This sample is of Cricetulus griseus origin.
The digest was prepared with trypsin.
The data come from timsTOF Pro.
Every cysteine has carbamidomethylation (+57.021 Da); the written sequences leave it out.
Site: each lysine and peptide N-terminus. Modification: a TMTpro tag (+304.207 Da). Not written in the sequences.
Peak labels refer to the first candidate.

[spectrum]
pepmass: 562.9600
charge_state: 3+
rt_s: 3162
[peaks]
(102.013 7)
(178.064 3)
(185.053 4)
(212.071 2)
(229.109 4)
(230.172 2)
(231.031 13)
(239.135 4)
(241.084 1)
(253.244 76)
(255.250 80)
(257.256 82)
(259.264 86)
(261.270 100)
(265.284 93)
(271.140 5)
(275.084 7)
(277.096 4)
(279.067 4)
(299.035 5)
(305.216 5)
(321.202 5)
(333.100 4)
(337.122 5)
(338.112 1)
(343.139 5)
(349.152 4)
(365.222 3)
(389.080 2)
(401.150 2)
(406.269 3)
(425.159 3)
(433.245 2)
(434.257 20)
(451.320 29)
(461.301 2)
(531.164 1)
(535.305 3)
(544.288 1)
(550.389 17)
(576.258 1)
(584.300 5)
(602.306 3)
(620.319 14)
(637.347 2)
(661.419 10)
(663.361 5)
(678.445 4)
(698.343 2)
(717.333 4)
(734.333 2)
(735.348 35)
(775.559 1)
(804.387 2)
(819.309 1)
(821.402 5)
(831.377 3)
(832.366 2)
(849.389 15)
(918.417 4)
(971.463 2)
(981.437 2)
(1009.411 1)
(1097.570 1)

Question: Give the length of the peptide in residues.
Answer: 9 residues in total.

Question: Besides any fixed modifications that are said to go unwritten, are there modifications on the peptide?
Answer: No modifications to list.

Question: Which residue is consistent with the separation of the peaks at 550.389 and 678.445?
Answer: Peak-to-peak difference 128.056; matches glutamine (Q), residue mass 128.059.

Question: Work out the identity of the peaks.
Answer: y(1) = 451.320; y(2) = 550.389; y(3) = 678.445; b(1) = 434.257; b(3) = 620.319; b(4) = 735.348; b(5) = 849.389; b(6) = 1009.411; y(3)-NH3 = 661.419; b(3)-H2O = 602.306; b(4)-H2O = 717.333; b(5)-H2O = 831.377; b(5)-NH3 = 832.366; a(2) = 535.305; cleaved tag = 305.216

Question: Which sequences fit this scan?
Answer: EEGDNCQVK (high)